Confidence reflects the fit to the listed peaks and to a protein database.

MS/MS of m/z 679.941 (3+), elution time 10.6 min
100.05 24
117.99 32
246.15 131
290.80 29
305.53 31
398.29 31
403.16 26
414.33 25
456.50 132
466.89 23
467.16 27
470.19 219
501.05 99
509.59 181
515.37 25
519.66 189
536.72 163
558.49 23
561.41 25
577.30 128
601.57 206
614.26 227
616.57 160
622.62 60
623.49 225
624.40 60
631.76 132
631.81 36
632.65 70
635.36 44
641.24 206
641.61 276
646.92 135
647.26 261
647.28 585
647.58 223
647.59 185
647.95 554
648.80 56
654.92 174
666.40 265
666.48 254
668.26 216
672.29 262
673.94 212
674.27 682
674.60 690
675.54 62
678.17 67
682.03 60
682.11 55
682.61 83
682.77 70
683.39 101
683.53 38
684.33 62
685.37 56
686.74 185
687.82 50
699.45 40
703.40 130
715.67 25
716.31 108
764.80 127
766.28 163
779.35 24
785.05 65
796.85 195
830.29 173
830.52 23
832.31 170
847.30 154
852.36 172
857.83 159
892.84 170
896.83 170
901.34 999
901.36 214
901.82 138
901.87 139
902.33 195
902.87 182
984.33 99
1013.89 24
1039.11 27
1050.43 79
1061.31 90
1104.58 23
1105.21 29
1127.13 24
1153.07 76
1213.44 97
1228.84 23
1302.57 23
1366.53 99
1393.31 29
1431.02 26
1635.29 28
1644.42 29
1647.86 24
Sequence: VHSGERPY[+79.9663]AC[+57.0215]EHC[+57.0215]EAR
Assignment confidence: 90%
Calculated monoisotopic mass: 2036.7982 Da
Intensity explained: 29%
Cleavages seen: 8 of 15
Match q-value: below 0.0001
Source protein: Zinc finger protein 689 (ZNF689, Q96CS4)
Position in protein: 338-353
Species: Homo sapiens
Neutral mass: 2036.801 Da
Order not shown by the fragments: G4-E5, P7-E11, H12-C13, A15-R16
Fragment ions:
| m/z | ion |
|---|---|
| 672.29 | y5 |
| 686.74 | y10^2+ |
| 764.80 | y11^2+ |
| 857.83 | y13^2+ |
| 901.34 | y14^2+ |
| 646.92 | y15^3+ |
| 1366.53 | b11 |
| 832.31 | b13^2+ |
| 896.83 | b14^2+ |
| 892.84 | y14-NH3^2+ |
| 647.28 | precursor-H3PO4^3+ |
| 673.94 | precursor-H2O^3+ |
| 674.27 | precursor-NH3^3+ |

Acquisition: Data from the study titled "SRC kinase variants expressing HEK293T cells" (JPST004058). The origin of the sample is Homo sapiens. Sample details: strain: HEK293T; material: cell lysate; extract: TiO2 phosphopeptide enrichment. Digestion: trypsin.